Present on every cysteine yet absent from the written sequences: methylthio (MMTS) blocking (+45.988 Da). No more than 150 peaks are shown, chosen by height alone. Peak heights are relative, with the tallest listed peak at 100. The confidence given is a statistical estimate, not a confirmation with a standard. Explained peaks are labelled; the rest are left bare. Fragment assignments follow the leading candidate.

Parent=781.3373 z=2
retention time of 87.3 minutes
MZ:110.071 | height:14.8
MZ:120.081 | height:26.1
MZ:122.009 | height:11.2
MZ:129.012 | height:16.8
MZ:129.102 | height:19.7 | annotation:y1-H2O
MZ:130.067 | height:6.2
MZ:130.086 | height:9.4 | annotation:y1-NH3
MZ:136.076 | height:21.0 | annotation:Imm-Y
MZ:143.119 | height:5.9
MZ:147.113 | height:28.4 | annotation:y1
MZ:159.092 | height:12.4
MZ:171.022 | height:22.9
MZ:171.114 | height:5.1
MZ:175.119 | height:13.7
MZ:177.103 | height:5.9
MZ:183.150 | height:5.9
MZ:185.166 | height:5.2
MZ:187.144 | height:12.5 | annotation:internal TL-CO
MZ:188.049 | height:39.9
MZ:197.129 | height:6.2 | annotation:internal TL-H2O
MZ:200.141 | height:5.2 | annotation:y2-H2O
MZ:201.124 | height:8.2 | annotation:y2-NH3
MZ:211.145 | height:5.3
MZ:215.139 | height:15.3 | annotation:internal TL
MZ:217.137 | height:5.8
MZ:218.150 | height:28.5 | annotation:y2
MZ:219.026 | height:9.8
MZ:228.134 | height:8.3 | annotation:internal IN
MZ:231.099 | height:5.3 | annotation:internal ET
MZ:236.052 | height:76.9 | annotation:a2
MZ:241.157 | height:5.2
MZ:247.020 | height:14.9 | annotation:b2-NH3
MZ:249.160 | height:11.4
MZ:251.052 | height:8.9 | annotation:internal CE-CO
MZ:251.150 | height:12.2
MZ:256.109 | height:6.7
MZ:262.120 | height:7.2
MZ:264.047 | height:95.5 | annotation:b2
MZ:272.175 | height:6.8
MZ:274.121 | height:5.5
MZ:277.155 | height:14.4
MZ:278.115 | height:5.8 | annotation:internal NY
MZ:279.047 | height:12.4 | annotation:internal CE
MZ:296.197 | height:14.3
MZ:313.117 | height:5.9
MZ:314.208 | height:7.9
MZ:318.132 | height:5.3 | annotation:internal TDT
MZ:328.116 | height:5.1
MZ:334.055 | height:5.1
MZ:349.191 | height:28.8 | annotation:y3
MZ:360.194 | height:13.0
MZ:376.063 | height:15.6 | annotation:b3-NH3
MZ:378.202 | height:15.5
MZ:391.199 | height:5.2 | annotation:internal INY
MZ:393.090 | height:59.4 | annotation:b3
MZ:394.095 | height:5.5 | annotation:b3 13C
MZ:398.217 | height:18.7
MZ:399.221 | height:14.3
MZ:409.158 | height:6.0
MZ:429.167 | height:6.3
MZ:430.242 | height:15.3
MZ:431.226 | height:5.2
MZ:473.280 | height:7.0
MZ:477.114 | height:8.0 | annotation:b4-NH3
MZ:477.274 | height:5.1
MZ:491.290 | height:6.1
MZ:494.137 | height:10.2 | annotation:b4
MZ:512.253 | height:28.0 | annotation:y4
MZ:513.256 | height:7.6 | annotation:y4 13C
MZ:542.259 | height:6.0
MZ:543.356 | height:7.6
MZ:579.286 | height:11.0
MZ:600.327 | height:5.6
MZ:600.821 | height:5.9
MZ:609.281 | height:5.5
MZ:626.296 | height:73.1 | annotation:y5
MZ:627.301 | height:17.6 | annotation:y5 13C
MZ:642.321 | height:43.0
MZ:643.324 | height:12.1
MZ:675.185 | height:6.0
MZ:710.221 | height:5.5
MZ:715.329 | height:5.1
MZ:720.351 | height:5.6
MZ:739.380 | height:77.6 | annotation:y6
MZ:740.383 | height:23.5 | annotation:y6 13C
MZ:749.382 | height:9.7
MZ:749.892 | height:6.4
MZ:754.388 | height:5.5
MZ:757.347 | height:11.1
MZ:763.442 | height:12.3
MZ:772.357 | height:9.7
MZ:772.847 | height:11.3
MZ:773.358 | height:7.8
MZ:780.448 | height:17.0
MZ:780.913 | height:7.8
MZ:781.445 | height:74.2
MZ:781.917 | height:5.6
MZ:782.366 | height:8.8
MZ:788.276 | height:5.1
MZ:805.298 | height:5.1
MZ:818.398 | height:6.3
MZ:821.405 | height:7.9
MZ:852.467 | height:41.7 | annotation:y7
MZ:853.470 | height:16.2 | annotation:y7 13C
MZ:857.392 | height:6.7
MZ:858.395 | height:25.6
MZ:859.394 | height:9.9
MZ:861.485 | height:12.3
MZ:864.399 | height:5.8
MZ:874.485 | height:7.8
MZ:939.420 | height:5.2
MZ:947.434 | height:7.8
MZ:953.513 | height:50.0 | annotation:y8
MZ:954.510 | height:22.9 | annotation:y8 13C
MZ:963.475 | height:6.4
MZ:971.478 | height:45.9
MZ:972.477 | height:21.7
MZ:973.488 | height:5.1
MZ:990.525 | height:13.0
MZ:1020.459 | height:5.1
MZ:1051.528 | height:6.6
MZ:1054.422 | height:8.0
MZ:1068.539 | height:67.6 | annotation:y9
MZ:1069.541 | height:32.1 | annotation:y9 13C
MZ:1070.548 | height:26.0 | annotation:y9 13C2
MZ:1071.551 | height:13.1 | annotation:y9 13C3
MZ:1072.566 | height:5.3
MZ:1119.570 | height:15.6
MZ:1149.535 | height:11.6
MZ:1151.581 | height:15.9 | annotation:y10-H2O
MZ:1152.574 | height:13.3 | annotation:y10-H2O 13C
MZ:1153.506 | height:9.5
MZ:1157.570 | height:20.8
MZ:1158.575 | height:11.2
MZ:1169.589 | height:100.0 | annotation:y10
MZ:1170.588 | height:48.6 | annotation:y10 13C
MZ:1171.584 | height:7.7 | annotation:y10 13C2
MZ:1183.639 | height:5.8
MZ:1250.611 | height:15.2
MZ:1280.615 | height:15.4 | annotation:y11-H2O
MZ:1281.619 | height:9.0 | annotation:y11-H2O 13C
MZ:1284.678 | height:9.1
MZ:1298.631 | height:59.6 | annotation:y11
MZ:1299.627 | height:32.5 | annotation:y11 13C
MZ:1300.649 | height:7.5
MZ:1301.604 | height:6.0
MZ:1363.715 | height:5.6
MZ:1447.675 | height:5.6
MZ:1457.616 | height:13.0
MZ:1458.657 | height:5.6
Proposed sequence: NCETDTLINYMAK - 99%
Theoretical neutral mass: 1560.6622 Da | Share of listed intensity explained: 54% | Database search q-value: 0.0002 | Protein match: SEC24 homolog C, COPII coat complex component (Sec24c, A0A0G2K626) | Position in protein: 865-877 | Species: Rattus norvegicus

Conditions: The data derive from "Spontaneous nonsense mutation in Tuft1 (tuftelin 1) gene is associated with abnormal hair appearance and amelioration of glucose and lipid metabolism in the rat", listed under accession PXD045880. The sample is from Rattus norvegicus. Recorded for this sample: strain: BXH6 recombinant inbred; material: liver; genotype: Tuft1 nonsense mutant. The protease used was trypsin. Run on Orbitrap Exploris 480, fragmented with HCD.